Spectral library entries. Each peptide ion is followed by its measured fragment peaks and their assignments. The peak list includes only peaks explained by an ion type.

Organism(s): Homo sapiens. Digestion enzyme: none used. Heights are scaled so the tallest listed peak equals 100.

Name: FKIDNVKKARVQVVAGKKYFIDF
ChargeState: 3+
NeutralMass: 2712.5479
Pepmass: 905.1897
mz: [276.171,389.254,270.182,343.160,941.576,281.114,186.124,504.282,877.521,1163.658,371.245,1219.693,717.397,832.437,999.084,714.429,849.013,813.487,997.108,1005.624,259.143,442.232,1187.655,376.187,357.214,935.051,1078.647,414.237,856.165,257.161,1163.151]
intensity: [100,51,27,25,25,23,22,22,19,19,19,18,17,15,15,14,14,13,13,12,11,11,11,11,11,11,11,10,9,9,9]
ann: ["b2","b3","int(VVA)","int(IDN)","b17^2","y2","b3-18^2","b4","b16^2","y20^2 M+1","b3-18","y21^2","b6","y6","y17^2","b12^2","b15^2","b14^2","b18-17^2","b18^2","b2-17","int(IDNV)","y10","y3-18","int(KID)","y16^2","b19-17^2","b7-18^2","y22^3","int(AGK)","y20^2"]
Assignment confidence: 99%

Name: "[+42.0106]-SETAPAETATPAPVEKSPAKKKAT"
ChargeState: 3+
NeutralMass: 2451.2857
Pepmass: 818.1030
mz: [342.129,413.166,1451.860,298.140,241.082,169.097,360.139,1283.774,1011.569,399.186,642.387,726.436,571.273,319.198,470.223,259.092,743.479,173.092,447.294,270.144,257.196,830.511,332.144,777.464,284.124,1552.901,442.231,240.135,326.171,927.518,185.092,1002.555,622.359,197.128,229.118,199.107,454.264,169.133,958.603,963.037,776.957,297.192,231.097,1433.841,431.177,252.134,238.118,200.139,302.134,717.927,863.000,256.129,812.476,201.122]
intensity: [100,33,30,25,22,20,17,12,11,10,10,9,9,9,8,8,7,7,7,6,6,6,5,5,5,5,5,5,5,4,4,4,4,4,4,4,4,4,4,3,3,3,3,3,3,3,3,3,3,3,3,2,2,2]
ann: ["b3-18","b4-18","y14","int(PAE)","b2-18","int(AP)","b3","y12","y20^2","int(ETAP)","y12^2","y14^2","int(PAETAT)","y3","int(PAETA)","b2","y7","y2-18","y4","int(TAP)","int(KK)","y8","a3","y15^2 M+1","int(ETA-18)","y15","int(EKSP)","int(APA)","int(PVE)","y18^2","int(SP)","y20-18^2","int(PAPVEK)","int(PV)","int(VE)","int(TP)","int(PVEK)","int(PV-28)","y9","y19^2","y15^2","int(PAK)","a2","y14-18","b4","int(TAP-18)","int(SPA-18)","int(AK)","int(ETA)","y14-17^2","y17^2","int(SPA)","y16^2","int(VE-28)"]
Assignment confidence: 99%

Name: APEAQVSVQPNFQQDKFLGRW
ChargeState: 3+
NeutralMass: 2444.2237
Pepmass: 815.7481
mz: [1535.776,298.140,227.102,806.468,169.097,768.389,426.197,212.103,418.219,678.371,823.913,200.103,315.166,199.108,497.232,1049.552,531.304,187.108,369.175,921.497,280.128,1177.622,228.134,1518.754,386.203,823.412,525.266,311.135,359.170,183.077,329.146,1324.671,173.092,596.307,270.144,1438.725,299.170,1663.845,662.846,226.118,200.140,341.184,568.309,201.086,759.883,487.232,297.156,1850.936,719.866,1646.807,1065.537,244.129,1032.532,469.240,1849.937,1160.598,665.328,351.166]
intensity: [100,89,57,49,48,47,35,33,33,32,30,29,28,27,25,24,23,22,22,20,20,20,19,19,18,15,15,15,14,14,14,13,12,12,12,12,12,12,12,11,11,10,10,10,10,9,9,9,8,8,7,7,7,7,6,6,5,5]
ann: ["y12","b3","int(PE)","y6","b2","y12^2","int(PEAQ)","int(PN)","y3","y5","y13-17^2","int(AQ)","int(QVS)","int(PE-28)","b5","y8","y4","int(VS)","b4","y7","b3-18","y9","int(QV)","y12-17","int(AQVS)","y13-18^2","int(PEAQV)","int(EAQ-18)","int(PNF)","int(EA-18)","int(EAQ)","y10","int(EA-28)","b6","a3","y11","int(AQV)","y13","y10^2","int(QP)","int(QV-28)","a4","a6","int(EA)","y12-17^2","int(QPNF)","int(QVS-18)","y15 M+1","y11^2","y13-17","y18-18^2","int(DK)","y8-17","a5","y15","y9-17","b7-18","b4-18"]
Assignment confidence: 99%

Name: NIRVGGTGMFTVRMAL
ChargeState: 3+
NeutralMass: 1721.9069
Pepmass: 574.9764
mz: [120.081,690.396,755.415,837.464,858.460,589.349,886.456,727.421,200.139,490.281,132.102,173.128,695.373,819.453,504.294,221.128,357.224,249.123,473.253,738.394,597.346,670.400,228.134,384.235,737.406,201.123,203.139,367.208,231.113,698.393,203.085,748.396,369.206,183.113,256.176,1007.521,175.089,680.383,760.890,672.385]
intensity: [100,51,49,35,33,26,21,17,13,12,11,10,9,8,7,7,6,6,6,6,6,6,5,5,5,4,4,4,4,4,3,3,3,3,3,2,2,2,2,2]
ann: ["imm F","y6","b8","y7","a9","y5","b9","a8","a2","y4","y1","int(TV-28)","b13^2","y7-18","int(FTVR)","int(FT-28)","int(TVR)","int(FT)","y4-17","b8-17","b6","a7","b2","b3","b8-18","int(TV)","y2","b3-17","int(FT-18)","b7","int(MA)","y14^2","b8-18^2","int(TV-18)","int(RV)","y9-18","int(MA-28)","b7-18","b14^2","y6-18"]
Assignment confidence: 99%

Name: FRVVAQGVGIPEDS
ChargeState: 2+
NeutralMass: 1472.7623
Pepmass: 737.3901
mz: [999.608,447.175,914.519,1027.603,120.081,829.497,429.162,758.426,106.050,886.526,304.176,102.055,287.148,221.076,203.066,332.110,502.314,701.401,350.120,857.489,573.351,673.415]
intensity: [100,53,39,23,17,10,9,8,8,7,5,5,5,4,4,4,4,3,3,3,3,3]
ann: ["a10","y4","b9","b10","imm F","a8","y4-18","b7","y1","a9","b2","imm E","b2-17","y2","y2-18","y3-18","b4","b6","y3","b8","b5","a6"]
Assignment confidence: 99%

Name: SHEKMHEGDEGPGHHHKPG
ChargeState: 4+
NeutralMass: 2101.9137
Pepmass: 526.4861
mz: [173.092,225.097,266.160,275.124,197.103,354.138,267.107,301.185,403.218,167.092,195.087,269.105,288.156,207.088,375.670,595.271,247.128,239.113,504.728,438.244,439.156,249.097,694.350,566.256,517.743,619.251,482.238,433.723,613.278,336.129,429.200,575.305,398.147,462.234,468.701,612.779,668.283]
intensity: [100,54,30,18,12,11,10,10,10,9,7,6,6,5,5,5,5,4,4,4,4,3,3,3,3,3,3,3,3,3,3,2,2,2,2,2,2]
ann: ["y2","b2","int(HK)","int(HH)","a2","b3","int(HE)","y3","int(HHK)","int(GH-28)","int(GH)","int(MH)","y5^2","b2-18","b6^2","b5-18","int(HH-28)","int(HE-28)","y18^4","y4","int(HEGD)","int(HE-18)","int(PGHHHK)","int(PGHHH)","y10-18^2","b11^2","b4","y8^2","b5","b3-18","int(PGHH)","y5","int(MHE)","y9^2","b8^2","y12^2","y13-18^2"]
Assignment confidence: 99%